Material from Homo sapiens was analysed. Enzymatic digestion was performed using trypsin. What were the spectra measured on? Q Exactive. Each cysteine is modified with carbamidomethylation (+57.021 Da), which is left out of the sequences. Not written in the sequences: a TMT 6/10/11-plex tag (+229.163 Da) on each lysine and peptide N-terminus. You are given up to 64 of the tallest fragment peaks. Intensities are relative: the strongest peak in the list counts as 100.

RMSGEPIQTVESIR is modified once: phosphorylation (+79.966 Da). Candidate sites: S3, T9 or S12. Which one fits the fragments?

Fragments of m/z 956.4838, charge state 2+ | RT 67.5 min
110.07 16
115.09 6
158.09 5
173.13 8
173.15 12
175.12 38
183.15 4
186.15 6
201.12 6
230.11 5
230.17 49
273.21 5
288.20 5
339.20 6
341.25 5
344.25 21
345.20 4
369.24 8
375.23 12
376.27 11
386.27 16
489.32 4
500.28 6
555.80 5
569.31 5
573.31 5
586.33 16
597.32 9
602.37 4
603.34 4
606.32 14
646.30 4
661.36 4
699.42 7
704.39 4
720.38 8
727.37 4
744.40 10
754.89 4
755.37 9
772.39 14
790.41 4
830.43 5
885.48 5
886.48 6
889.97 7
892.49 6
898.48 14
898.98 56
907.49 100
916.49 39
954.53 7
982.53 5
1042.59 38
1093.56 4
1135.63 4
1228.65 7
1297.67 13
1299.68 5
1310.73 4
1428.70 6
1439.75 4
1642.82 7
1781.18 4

site: S3 | peptide: RMS[Phospho]GEPIQTVESIR. The modification must be on S3, not on T9, to fit y6 at 704.39, y9 at 1042.59 and y11 at 1228.65. y3 at 375.23, y9 at 1042.59 and y11 at 1228.65 will fit S3 but will not fit S12.

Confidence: 99%
Fragment annotation:
158.09 y1-NH3
173.13 int TV-CO
175.12 y1
201.12 int TV
230.11 int QT
230.17 cleaved tag
288.20 y2
339.20 int PIQ
375.23 y3
386.27 b1
489.32 a2
500.28 b2-NH3
555.80 b8-H3PO4++
586.33 b3-H3PO4
603.34 y5
606.32 b9-H3PO4++
646.30 b9-H2O++
704.39 y6
720.38 b11-H3PO4++
772.39 b5-H3PO4
907.49 precursor-H3PO4++
982.53 b7-H3PO4
1042.59 y9
1228.65 y11
1297.67 y12-H3PO4
1439.75 b11-H3PO4